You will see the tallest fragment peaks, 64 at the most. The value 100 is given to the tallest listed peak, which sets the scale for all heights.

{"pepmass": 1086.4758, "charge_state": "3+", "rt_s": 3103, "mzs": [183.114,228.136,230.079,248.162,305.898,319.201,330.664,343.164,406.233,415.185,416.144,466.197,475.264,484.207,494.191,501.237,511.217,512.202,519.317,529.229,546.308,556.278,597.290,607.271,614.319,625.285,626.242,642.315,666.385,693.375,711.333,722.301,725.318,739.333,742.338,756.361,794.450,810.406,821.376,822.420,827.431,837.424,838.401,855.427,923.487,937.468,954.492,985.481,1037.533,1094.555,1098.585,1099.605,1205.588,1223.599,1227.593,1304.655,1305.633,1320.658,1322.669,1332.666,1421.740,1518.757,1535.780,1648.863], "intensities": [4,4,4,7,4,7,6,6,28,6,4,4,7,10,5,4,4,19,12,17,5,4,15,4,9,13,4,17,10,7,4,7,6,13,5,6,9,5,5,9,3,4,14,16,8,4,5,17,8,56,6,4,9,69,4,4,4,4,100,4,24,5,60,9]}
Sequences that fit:
* SKDHEEDQENVNEAEM[+15.9949]EEIYEFAATQR (prob. 60%)
Neutral mass: 3256.406 Da
Ion assignments:
y8	985.481
y10++	614.319
y7	822.420
y4	475.264
y6	693.375
y9	1098.585
y5	546.308
y10	1227.593

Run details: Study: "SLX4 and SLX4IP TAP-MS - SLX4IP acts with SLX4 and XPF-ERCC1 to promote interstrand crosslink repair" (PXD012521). The sample analysed here came from Homo sapiens. Sample details: strain: HEK293T; material: cells; treatment: untreated; extract: tandem affinity purification (streptavidin and S-protein beads). The digestion used trypsin. Spectra from Q Exactive, fragmentation method HCD.